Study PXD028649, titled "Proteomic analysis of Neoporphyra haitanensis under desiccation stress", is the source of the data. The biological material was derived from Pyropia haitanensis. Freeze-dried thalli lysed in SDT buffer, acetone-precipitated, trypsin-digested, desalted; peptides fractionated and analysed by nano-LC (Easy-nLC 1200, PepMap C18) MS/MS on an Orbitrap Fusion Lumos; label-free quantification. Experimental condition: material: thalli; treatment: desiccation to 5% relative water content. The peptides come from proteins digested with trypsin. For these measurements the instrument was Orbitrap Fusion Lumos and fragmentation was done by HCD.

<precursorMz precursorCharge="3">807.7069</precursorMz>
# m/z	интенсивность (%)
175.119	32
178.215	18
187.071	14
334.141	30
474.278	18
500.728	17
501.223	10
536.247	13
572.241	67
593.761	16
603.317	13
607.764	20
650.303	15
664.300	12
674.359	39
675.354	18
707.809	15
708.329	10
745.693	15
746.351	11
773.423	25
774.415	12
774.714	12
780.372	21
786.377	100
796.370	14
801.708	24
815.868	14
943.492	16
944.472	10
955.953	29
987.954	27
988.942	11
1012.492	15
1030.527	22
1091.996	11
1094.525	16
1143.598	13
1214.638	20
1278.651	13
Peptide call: GEFLSNTQLDALSSM[Oxidation]VAEGNKR with a calcium ion in place of two protons (+37.947 Da) (unlocalised) [low, 40%] / none of these [low, 60%]
Precursor neutral mass: 2420.099 Da
Assigned peaks: 175.119 [y(1)], 474.278 [y(4)], 603.317 [y(5)], 674.359 [y(6)], 773.423 [y(7)], 1094.525 [y(10)], 1278.651 [y(12)], 987.954 [y(18)++], 187.071 [b(2)], 334.141 [b(3)], 943.492 [y(9)-CH4SO], 1030.527 [y(10)-CH4SO], 707.809 [y(13)-NH3++], 955.953 [y(18)-CH4SO++], 786.377 [parent-CH4SO+++], 801.708 [parent-H2O+++]